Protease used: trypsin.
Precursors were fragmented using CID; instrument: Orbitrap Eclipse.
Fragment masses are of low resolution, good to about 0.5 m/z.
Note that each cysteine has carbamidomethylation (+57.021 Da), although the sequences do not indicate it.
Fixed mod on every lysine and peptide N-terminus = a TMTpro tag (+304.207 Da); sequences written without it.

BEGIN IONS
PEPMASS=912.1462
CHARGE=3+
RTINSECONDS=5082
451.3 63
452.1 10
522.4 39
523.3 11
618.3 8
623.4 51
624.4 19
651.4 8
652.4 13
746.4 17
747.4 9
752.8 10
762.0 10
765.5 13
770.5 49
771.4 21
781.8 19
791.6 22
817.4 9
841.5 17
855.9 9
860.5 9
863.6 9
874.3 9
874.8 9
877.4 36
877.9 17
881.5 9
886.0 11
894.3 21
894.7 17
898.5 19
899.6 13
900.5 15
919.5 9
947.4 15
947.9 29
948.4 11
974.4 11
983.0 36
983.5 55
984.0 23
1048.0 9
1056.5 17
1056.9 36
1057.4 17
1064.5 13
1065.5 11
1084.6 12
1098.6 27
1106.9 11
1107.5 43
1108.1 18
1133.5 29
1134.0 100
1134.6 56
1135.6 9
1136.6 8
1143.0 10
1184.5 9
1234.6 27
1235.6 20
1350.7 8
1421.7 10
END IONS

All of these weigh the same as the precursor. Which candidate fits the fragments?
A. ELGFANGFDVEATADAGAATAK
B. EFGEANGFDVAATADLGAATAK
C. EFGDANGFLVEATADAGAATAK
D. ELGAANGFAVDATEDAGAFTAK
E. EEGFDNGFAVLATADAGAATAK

ELGAANGFAVDATEDAGAFTAK, option D. Matched b and y ion counts: 5 for A, 5 for B, 5 for C, 12 for D and 5 for E.

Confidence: near certain
Labelled peaks: y1 451.3, y2 522.4, y3 623.4, y4 770.5, y5 841.5, y6 898.5, y8 1084.6, b5 746.4, b6 860.5, b8 1064.5, b10 1234.6, b10^2 618.3, b17^2 947.9, b18^2 983.5, b19^2 1056.9, b20^2 1107.5, y6-NH3 881.5, b7-NH3 or y15-H2O^2 900.5, y1+i 452.1, y2+i 523.3, y3+i 624.4, b5+i 747.4, y4+i 771.4, y6+i 899.6, b8+i 1065.5, b10+i 1235.6